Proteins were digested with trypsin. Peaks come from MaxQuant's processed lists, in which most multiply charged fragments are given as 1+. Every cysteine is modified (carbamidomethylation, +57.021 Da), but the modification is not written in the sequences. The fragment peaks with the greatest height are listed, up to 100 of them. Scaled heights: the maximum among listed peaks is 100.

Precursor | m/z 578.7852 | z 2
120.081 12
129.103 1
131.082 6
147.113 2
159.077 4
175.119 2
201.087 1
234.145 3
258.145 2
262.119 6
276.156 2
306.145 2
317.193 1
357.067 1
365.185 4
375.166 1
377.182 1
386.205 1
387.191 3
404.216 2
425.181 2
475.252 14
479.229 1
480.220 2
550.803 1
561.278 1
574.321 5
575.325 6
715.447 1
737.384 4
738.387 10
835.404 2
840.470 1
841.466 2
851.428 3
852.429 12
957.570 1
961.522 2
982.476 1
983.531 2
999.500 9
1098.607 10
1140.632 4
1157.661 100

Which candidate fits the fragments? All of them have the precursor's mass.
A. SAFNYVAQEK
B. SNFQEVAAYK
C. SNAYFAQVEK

Candidate A: SAFNYVAQEK. Matching the b and y ions to the spectrum gives 9 for A, 1 for B and 3 for C.

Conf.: confident
Fragment matches: y1 (147.113); y2 (276.156); y3 (404.216); y4 (475.252); y5 (574.321); y6 (737.384); y7 (851.428); b2 (159.077); b3 (306.145); y1-H2O (129.103); y2-H2O (258.145); y3-H2O (386.205); y3-NH3 (387.191); a2 (131.082); internal NYV (377.182); internal FNY (425.181); imm. F (120.081)